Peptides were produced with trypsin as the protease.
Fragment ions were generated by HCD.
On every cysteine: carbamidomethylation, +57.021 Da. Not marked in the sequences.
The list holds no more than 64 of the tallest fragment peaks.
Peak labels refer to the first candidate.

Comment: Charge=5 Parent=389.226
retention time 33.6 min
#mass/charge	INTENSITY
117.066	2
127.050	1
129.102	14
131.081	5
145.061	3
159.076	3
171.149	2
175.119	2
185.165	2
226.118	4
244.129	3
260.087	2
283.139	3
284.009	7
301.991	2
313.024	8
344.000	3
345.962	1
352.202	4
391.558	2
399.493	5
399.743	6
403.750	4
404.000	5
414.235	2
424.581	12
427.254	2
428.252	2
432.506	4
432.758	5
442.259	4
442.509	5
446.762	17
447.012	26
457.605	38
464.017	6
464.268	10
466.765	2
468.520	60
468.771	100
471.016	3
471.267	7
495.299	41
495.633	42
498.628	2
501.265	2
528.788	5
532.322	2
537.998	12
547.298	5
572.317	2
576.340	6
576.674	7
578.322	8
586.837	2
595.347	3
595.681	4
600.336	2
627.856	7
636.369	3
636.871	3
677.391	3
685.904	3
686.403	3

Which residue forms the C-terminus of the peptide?
R (arginine).

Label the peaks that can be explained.
y1	175.119
y4	547.298
y5^2+	352.202
y9^2+	586.837
y9^3+	391.558
y10^2+	636.369
y10^3+	424.581
y11^2+	685.904
y11^3+	457.605
y12^3+	495.299
y13^3+	537.998
y14^3+	576.340
y15^3+	595.347
b2	159.076
y8-NH3^2+	528.788
y9-NH3^2+	578.322
y10-NH3^2+	627.856
y11-NH3^2+	677.391
a2	131.081
internal SGD	260.087
internal GDKI	414.235
y12^3+ isotope	495.633
y14^3+ isotope	576.674
y15^3+ isotope	595.681
y10^2+ isotope	636.871
y11^2+ isotope	686.403

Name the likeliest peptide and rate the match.
ASGDKIVVVVRDRPFQR, 99%

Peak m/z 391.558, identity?
m/z 391.558, ion y9^3+, the last 9 residues (VVRDRPFQR), charge 3+.

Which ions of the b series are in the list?
b2.